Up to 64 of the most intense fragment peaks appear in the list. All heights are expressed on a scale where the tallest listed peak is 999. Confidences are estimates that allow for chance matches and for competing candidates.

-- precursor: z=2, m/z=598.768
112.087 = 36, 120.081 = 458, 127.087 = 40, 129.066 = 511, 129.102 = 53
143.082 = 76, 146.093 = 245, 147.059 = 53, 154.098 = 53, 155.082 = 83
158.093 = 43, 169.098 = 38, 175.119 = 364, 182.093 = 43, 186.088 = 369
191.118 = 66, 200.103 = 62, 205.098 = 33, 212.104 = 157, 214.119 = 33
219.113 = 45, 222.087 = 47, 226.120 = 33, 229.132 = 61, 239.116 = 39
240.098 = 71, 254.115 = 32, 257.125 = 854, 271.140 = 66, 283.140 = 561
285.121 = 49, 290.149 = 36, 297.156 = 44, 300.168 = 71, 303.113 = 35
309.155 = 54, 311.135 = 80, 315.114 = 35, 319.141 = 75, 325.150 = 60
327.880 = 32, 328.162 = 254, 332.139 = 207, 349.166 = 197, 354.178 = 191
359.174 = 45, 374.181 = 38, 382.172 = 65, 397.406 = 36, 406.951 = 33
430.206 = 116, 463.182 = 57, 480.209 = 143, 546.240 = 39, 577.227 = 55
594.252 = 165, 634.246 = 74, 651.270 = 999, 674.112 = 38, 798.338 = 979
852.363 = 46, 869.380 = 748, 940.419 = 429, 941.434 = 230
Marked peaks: 175.119: y1+ | 349.166: y2+ | 480.209: y3+ | 594.252: y4+ | 651.270: y5+ | 798.338: y6+ | 869.380: y7+ | 940.419: y8+ | 129.066: b2+ | 257.125: b3+ | 328.162: b4+ | 158.093: y1-NH3+ | 332.139: y2-NH3+ | 463.182: y3-NH3+ | 577.227: y4-NH3+ | 634.246: y5-NH3+ | 852.363: y7-NH3+ | 239.116: b3-H2O+ | 240.098: b3-NH3+ | 311.135: b4-NH3+ | 382.172: b5-NH3+ | 229.132: a3+ | 300.168: a4+ | 143.082: AA internal | 186.088: GQ internal | 191.118: AF-CO internal | 200.103: QA internal | 205.098: FG internal | 219.113: AF internal | 271.140: QAA internal | 290.149: AAF internal | 303.113: GNM internal | 319.141: FGN internal | 112.087: imm(R-NH3) | 120.081: imm(F)
Plausible peptides: {"AGQAAFGNMC(pam)R": 0.90}
PTMs: propionamide on C10 | Chemical formula: C48H77N17O15S2 | Calculated monoisotopic mass: 1195.5226 Da | Matched intensity: 76% | Neutral mass: 1195.521 Da | Order not fixed by the main ion series: A1-G2

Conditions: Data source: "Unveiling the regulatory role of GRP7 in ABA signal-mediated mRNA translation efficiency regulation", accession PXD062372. Material from Arabidopsis thaliana was analysed. Sample conditions: material: seedlings, 3 days old; strain: Col-0; genotype: pACTIN2::FLAG-eL18y transgenic; extract: anti-FLAG immunoprecipitate; method: in-gel digest, nanoLC-MS/MS Q Exactive. Digest: trypsin. Acquired with HCD fragmentation.